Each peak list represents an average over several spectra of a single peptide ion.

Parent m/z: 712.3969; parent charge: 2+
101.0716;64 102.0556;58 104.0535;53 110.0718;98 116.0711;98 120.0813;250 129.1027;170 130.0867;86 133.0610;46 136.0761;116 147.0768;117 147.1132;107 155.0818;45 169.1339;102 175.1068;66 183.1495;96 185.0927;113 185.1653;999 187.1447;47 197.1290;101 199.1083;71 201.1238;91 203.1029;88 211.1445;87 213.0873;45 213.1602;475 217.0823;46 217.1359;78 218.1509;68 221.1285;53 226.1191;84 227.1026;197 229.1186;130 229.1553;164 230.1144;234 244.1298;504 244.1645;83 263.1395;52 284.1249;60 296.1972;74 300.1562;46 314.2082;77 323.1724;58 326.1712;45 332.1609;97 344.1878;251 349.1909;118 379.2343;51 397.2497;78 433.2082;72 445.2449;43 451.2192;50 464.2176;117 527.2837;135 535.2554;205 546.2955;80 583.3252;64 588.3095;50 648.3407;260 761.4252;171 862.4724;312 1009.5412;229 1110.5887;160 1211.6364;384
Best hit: VITTFTIIADMAK
ID confidence: confident
Other candidates: none found
Modifications: none; Monoisotopic mass: 1422.7792 Da; Explained intensity: 57%; Order not fixed by the main ion series: V1-I2
Annotated peaks: 104.0535: imm. M; 120.0813: imm. F; 129.1027: y1-H2O; 130.0867: y1-NH3; 147.1132: y1; 175.1068: TT-CO internal; 185.0927: TT-H2O internal; 185.1653: a2; 201.1238: y2-NH3; 203.1029: TT internal; 213.1602: b2; 218.1509: y2; 296.1972: b3-H2O; 300.1562: IAD internal; 314.2082: b3; 332.1609: y3-NH3; 349.1909: y3; 397.2497: b4-H2O; 451.2192: TTFT internal; 464.2176: y4; 535.2554: y5; 648.3407: y6; 761.4252: y7; 862.4724: y8; 1009.5412: y9; 1110.5887: y10; 1211.6364: y11

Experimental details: Source species: Escherichia coli. Fragmentation technique: HCD.